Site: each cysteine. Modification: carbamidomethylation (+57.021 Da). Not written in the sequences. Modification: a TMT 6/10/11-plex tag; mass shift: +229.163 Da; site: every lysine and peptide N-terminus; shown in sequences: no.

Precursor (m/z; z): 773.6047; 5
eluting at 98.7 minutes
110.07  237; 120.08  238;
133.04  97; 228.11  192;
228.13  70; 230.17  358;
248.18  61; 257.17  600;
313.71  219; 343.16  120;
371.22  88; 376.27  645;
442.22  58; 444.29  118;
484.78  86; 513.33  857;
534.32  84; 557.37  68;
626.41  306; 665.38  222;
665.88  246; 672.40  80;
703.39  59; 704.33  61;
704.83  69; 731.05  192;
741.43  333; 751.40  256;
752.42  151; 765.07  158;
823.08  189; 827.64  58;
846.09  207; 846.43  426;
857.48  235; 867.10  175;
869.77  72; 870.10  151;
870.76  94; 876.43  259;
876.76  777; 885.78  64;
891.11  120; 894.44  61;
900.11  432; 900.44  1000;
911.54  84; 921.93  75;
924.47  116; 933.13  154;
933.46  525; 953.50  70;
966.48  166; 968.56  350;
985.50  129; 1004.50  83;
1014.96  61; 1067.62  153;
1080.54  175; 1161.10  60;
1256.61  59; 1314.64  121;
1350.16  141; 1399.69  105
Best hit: TIINADKDGDGRISFEEFCAVVGGLDIHK - high
Calculated monoisotopic mass: 3863.0496 Da | Precursor error: -16.2 ppm | Taxon: Mus musculus | Neutral mass: 3862.987 Da | Order taken from the database: T1-I2, N4-D6, K7-D8, G9-D10, G11-E16, E17-F18, G24-L25
Ions assigned:
110.07  237 [H immonium]; 120.08  238 [F immonium];
133.04  97 [C(cam) immonium]; 228.11  192 [?];
228.13  70 [IN internal]; 230.17  358 [intact tag];
248.18  61 [?]; 257.17  600 [y(2)(2+)];
313.71  219 [y(3)(2+)]; 343.16  120 [GGLD internal];
371.22  88 [y(4)(2+)]; 376.27  645 [y(1)];
442.22  58 [?]; 444.29  118 [b(2)];
484.78  86 [y(7)(2+)]; 513.33  857 [y(2)];
534.32  84 [y(8)(2+)]; 557.37  68 [b(3)];
626.41  306 [y(3)]; 665.38  222 [b(8)(2+)];
665.88  246 [b(8)(2+) M+1]; 672.40  80 [?];
703.39  59 [?]; 704.33  61 [?];
704.83  69 [?]; 731.05  192 [b(16)(3+)];
741.43  333 [y(4)]; 751.40  256 [b(10)(2+)];
752.42  151 [?]; 765.07  158 [?];
823.08  189 [b(18)(3+)]; 827.64  58 [?];
846.09  207 [?]; 846.43  426 [?];
857.48  235 [b(6)]; 867.10  175 [?];
869.77  72 [?]; 870.10  151 [?];
870.76  94 [?]; 876.43  259 [b(19)(3+)];
876.76  777 [b(19)(3+) M+1]; 885.78  64 [?];
891.11  120 [?]; 894.44  61 [?];
900.11  432 [b(20)(3+)]; 900.44  1000 [b(20)(3+) M+1];
911.54  84 [y(6)]; 921.93  75 [?];
924.47  116 [?]; 933.13  154 [b(21)(3+)];
933.46  525 [?]; 953.50  70 [?];
966.48  166 [y(15)-18(2+)]; 968.56  350 [y(7)];
985.50  129 [?]; 1004.50  83 [?];
1014.96  61 [?]; 1067.62  153 [y(8)];
1080.54  175 [?]; 1161.10  60 [?];
1256.61  59 [?]; 1314.64  121 [?];
1350.16  141 [?]; 1399.69  105 [?]

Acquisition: Sample source (organism): Mus musculus. Conditions of this sample: run type: fraction series; material: striatum; mixed conditions: vehicle + L-dopa and sitagliptin + L-dopa; fraction: fraction 11. Digestion of the proteins employed trypsin. The fragmentation method was HCD, and the measurements were made on Orbitrap Exploris 240.